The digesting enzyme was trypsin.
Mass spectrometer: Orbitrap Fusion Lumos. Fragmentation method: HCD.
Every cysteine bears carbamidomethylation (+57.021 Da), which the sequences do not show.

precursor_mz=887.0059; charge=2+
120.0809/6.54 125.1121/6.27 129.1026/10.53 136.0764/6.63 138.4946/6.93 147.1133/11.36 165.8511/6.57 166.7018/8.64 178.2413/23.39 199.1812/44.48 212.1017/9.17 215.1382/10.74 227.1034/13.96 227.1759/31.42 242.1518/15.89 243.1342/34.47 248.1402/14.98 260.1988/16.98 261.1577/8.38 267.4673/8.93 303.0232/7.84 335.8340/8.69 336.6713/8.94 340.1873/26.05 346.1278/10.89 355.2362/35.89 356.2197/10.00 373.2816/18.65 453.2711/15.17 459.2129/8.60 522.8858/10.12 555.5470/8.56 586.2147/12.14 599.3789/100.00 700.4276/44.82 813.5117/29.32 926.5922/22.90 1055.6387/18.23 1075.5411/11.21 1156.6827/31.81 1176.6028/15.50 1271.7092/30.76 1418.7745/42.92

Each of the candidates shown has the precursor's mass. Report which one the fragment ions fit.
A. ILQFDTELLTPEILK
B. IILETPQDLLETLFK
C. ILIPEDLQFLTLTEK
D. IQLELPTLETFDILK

It's A: ILQFDTELLTPEILK. Tally of matched b and y ions: 13 for A, 2 for B, 2 for C and 6 for D.

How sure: very high, 99%
Annotated peaks:
mz,ion
120.08,Imm-F
129.10,y1-H2O
147.11,y1
199.18,a2
215.14,int. LT
227.10,int. PE
227.18,b2
242.15,int. LQ
243.13,int. EL
260.20,y2
340.19,int. PEI
346.13,int. DTE
355.24,b3
356.22,int. ELL
373.28,y3
453.27,int. PEIL
459.21,int. DTEL
599.38,y5
700.43,y6
813.51,y7
926.59,y8
1055.64,y9
1156.68,y10
1271.71,b11
1418.77,y12